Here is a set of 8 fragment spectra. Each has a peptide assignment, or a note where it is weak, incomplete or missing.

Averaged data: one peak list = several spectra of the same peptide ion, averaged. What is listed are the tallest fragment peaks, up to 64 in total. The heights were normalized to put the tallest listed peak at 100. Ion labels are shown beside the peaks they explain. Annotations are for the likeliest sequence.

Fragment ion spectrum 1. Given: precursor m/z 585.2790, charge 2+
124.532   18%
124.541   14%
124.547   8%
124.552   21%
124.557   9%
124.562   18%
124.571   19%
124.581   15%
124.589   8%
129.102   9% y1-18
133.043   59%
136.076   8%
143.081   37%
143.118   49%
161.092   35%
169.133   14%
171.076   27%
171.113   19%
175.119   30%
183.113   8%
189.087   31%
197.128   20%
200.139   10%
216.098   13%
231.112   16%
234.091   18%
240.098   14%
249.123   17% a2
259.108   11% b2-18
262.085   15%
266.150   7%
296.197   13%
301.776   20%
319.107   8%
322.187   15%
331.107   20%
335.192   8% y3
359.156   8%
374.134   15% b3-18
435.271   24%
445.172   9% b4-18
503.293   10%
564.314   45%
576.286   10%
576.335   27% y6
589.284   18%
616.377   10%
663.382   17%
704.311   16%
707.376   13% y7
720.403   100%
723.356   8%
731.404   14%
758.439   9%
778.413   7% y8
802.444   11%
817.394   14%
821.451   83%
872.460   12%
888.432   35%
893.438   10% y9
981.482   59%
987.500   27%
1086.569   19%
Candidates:
- EFDAMGALSTK, 90%
Residues the ladder does not order: E1-F2, G6-L8, S9-K11

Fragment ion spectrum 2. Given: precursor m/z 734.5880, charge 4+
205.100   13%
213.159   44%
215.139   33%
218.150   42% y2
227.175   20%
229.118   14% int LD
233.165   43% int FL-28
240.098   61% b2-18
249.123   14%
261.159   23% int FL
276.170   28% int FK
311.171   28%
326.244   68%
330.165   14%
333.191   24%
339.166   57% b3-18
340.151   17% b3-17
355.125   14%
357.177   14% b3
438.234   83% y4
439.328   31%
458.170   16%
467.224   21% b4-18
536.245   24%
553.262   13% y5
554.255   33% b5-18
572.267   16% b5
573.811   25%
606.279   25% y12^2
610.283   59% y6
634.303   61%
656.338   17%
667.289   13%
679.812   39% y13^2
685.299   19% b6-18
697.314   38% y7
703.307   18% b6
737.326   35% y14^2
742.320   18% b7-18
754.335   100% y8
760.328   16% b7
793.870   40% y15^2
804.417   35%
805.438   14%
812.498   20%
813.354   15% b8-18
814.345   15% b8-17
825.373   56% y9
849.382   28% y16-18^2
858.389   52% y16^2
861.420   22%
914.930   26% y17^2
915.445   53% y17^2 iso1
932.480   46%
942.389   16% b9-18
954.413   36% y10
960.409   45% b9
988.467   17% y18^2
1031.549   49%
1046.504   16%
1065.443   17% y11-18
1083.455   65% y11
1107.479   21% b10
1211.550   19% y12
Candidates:
- EQVQSMGAEFLELDFKEEAGSGDGYAK, 99%
Residues the ladder does not order: E1-V3, Q4-S5, A8-E9, G24-Y25, A26-K27

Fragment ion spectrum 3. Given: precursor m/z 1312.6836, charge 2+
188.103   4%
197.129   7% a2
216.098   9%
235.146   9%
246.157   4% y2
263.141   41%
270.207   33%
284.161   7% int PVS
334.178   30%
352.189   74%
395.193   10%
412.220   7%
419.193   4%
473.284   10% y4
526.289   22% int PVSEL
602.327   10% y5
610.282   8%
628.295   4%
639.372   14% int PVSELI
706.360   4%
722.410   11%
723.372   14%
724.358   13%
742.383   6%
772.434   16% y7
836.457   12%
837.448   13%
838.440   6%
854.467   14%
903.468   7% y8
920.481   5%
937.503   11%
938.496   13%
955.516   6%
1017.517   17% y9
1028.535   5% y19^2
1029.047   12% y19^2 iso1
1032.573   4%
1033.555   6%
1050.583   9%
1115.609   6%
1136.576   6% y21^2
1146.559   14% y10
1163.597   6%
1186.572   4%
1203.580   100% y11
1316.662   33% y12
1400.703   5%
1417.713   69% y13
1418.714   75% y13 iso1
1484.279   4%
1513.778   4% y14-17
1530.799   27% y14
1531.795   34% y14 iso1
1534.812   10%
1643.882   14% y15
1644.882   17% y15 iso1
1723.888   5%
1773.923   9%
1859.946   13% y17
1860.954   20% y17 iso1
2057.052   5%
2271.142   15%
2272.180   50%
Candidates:
- E(pyro)LKN(deam)TPVSELITLGENMGLENLAR, 99%
Residues the ladder does not order: E1-K3, N4-T5, P6-V7, S8-E9, G18-L19, N21-L22, A23-R24

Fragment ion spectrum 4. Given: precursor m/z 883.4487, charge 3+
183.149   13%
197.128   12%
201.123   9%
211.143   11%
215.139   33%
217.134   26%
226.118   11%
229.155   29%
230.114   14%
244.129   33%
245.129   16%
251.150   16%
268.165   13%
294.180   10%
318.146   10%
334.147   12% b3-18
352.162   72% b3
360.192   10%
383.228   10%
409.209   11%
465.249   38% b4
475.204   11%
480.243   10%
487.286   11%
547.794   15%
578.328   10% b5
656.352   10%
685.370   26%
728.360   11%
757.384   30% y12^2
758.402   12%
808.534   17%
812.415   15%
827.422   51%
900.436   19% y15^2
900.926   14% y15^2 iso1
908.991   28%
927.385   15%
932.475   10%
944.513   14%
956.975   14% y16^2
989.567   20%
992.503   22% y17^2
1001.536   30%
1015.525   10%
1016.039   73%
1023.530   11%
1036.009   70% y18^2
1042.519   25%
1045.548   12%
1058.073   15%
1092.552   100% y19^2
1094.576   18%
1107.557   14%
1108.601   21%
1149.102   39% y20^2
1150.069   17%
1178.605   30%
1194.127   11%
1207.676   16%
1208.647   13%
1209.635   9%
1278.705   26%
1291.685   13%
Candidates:
- DVHLISAIGNDFYGETLLEETRR, 90%
Residues the ladder does not order: D1-H3, G9-D11, F12-R23

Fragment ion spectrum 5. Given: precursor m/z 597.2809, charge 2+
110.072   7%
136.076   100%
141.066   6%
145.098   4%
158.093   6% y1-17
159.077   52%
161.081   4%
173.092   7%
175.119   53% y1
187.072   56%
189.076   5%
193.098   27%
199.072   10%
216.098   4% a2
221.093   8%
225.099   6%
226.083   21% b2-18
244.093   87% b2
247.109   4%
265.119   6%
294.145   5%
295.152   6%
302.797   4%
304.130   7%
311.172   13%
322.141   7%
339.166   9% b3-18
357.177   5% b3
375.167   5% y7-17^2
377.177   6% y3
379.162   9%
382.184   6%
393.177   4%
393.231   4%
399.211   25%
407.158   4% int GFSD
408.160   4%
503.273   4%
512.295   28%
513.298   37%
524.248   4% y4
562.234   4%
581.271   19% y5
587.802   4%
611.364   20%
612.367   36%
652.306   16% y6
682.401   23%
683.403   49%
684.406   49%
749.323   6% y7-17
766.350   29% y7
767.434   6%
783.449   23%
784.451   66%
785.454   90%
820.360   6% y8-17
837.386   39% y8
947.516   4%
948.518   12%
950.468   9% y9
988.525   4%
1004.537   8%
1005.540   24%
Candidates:
- ENIANAGFSDR, 99%
Residues the ladder does not order: E1-N2, S9-D10

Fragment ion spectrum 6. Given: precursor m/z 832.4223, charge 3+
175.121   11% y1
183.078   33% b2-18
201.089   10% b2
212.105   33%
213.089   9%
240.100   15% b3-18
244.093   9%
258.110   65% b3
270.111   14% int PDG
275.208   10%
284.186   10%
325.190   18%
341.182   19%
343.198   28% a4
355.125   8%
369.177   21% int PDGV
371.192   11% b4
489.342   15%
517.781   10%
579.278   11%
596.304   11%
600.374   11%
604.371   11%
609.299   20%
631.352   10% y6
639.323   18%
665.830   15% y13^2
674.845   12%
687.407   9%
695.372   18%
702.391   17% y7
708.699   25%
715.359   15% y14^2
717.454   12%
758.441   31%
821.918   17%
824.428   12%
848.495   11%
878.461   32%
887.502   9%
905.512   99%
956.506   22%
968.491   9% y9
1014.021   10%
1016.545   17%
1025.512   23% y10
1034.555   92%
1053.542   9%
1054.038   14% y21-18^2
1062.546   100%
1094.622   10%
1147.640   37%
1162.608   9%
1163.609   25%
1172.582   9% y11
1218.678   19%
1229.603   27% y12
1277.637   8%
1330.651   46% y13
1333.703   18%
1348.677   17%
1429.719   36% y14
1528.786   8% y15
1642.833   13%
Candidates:
- EAGLPDGVLN(deam)VVTGFGHEAGQALSR, 99%
Residues the ladder does not order: E1-A2, P5-N10, H17-E18, G20-S24

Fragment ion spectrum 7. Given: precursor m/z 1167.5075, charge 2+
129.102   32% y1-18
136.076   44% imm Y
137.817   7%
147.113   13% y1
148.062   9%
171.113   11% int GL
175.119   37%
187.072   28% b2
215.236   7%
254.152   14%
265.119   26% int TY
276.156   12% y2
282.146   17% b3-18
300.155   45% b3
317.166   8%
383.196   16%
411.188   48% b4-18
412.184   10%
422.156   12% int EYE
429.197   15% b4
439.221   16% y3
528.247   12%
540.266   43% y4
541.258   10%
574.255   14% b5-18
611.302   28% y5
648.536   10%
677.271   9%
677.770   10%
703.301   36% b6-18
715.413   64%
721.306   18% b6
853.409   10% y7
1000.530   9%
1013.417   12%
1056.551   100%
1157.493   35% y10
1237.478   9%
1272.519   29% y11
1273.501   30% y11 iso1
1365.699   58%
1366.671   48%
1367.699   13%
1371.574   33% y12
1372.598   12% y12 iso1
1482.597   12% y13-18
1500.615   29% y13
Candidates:
- EGLEYEIEVDGSC(cam)NQATYEK, 99%
Residues the ladder does not order: E1-G2, Y5-E6, G11-C13, N14-Q15

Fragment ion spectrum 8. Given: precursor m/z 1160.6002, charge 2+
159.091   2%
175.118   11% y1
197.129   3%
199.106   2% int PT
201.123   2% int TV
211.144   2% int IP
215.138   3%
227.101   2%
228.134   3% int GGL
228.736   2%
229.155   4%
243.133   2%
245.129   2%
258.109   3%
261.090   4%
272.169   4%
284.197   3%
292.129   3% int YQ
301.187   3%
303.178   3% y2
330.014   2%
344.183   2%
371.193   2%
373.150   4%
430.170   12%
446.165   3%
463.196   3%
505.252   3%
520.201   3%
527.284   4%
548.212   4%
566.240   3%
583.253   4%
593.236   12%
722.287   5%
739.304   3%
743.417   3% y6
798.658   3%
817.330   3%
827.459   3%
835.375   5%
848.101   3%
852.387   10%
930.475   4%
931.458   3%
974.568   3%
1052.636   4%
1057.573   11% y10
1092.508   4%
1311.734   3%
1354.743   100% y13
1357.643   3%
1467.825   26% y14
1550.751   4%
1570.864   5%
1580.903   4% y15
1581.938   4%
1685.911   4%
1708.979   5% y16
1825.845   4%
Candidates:
- EFN(deam)GYQIIPTVSGGLAQIQQR, 70%
- EFNGYQ(deam)IIPTVSGGLAQIQQR, 20%
Same sequence; the site is what is uncertain.

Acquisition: Sample from Escherichia coli. How were the ions fragmented? By HCD.